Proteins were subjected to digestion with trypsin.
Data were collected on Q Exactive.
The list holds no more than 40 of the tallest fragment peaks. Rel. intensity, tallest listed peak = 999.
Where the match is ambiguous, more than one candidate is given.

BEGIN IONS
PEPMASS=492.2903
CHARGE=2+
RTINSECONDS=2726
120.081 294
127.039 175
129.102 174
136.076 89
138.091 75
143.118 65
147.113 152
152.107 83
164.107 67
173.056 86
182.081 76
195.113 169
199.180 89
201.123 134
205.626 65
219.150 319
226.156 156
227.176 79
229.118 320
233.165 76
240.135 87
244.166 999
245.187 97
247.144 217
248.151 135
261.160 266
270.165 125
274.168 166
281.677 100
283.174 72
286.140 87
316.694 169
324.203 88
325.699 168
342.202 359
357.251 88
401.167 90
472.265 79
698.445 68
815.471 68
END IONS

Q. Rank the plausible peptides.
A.
* DGLDILIPK (95%)

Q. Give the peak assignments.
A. y1-H2O = 129.102; y1 = 147.113; b2 = 173.056; y2-H2O = 226.156; y2 = 244.166; b3 = 286.140; int. LDI = 342.202; y3 = 357.251; b4 = 401.167; y6 = 698.445

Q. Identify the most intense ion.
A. mz=244.166; ion=y2; description=the last 2 residues (PK), charge 1+

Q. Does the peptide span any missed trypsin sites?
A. Count: 0.